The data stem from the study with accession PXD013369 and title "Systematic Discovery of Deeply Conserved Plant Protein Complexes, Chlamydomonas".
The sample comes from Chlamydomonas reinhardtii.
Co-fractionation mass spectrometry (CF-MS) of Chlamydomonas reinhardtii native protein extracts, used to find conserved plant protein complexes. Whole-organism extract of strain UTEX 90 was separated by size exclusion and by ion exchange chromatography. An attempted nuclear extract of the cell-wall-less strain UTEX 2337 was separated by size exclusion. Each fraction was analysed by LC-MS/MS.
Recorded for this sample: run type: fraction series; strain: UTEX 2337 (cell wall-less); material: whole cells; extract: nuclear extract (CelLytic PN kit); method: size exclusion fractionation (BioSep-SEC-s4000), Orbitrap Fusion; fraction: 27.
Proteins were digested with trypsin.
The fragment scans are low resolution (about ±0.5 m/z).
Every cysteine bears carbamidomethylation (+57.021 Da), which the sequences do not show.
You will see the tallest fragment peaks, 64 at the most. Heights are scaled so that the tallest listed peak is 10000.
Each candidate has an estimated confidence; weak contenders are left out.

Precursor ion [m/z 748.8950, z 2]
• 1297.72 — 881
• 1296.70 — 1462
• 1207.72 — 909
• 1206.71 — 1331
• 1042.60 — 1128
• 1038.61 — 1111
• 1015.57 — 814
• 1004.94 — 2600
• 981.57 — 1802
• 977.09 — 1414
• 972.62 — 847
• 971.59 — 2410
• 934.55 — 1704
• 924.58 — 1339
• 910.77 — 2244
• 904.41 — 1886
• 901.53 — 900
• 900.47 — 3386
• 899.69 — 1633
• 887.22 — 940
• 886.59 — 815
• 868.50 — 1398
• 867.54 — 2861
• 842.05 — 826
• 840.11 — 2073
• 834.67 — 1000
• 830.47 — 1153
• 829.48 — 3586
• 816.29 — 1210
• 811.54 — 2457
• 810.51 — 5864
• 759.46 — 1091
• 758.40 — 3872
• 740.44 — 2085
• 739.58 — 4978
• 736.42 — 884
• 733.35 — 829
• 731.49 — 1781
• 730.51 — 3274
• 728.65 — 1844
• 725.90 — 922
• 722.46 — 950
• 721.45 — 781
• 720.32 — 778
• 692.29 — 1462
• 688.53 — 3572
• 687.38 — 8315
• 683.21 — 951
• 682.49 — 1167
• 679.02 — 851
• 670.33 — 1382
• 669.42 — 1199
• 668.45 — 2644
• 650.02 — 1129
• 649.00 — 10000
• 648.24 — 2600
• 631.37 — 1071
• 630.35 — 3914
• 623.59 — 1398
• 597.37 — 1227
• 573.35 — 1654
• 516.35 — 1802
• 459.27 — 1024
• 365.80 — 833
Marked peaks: 459.27 (y5); 516.35 (y6); 573.35 (y7); 597.37 (b7); 630.35 (y8); 631.37 (y8 M+1); 668.45 (b8); 670.33 (y9-17); 687.38 (y9); 688.53 (y9 M+1); 721.45 (b9-18); 722.46 (b9-17); 758.40 (y10); 759.46 (y10 M+1); 810.51 (b10); 811.54 (b10 M+1); 829.48 (y11); 830.47 (y11 M+1); 867.54 (b11); 868.50 (b11 M+1); 900.47 (y12); 901.53 (y12 M+1); 924.58 (b12); 971.59 (y13); 972.62 (y13 M+1); 981.57 (b13); 1038.61 (b14); 1042.60 (y14); 1206.71 (b16); 1207.72 (b16 M+1); 1297.72 (y17)
ID: AQLAAAAAAAGGGGPAGSK (prob. 99%)
Modifications: none; Chemical formula: C62H105N21O22; Explained intensity: 53%; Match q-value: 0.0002; Protein's organism: Chlamydomonas reinhardtii